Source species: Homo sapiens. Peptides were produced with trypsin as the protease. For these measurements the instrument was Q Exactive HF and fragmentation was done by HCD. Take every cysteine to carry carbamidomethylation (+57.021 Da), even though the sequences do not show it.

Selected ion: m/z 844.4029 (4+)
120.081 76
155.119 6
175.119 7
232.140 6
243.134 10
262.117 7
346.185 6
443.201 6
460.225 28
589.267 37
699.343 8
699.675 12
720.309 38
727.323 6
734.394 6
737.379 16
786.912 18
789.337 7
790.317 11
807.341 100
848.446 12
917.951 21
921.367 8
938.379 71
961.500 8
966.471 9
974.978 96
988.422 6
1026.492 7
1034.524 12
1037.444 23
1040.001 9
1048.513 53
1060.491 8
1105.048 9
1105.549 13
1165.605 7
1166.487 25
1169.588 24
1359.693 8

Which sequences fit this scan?
GRFPLYNLGFGHNVDFNFLEVMSMENNGR, high

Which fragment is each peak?
F immonium (120.081), y1 (175.119), y2 (232.140), int(LE) (243.134), int(FN) (262.117), y3 (346.185), y4-NH3 (443.201), y4 (460.225), y5 (589.267), b18+++ (699.343), b18+++ M+1 (699.675), y6 (720.309), b6 (734.394), b13++ (737.379), b14++ (786.912), y7-H2O (789.337), y7-NH3 (790.317), y7 (807.341), b7 (848.446), b16++ (917.951), y8-NH3 (921.367), y8 (938.379), b17-NH3++ (966.471), b17++ (974.978), y9 (1037.444), b18-NH3++ (1040.001), b18++ (1048.513), b19++ (1105.048), b19++ M+1 (1105.549), b10 (1165.605), y10 (1166.487), b20++ (1169.588), b12 (1359.693)

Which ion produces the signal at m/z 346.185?
m/z 346.185 is labelled y3, which refers to the last 3 residues (NGR), charge 1+.

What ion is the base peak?
At m/z 807.341: y7, corresponding to the last 7 residues (SMENNGR), charge 1+.

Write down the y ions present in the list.
y1, y2, y3, y4, y5, y6, y7, y8, y9 and y10.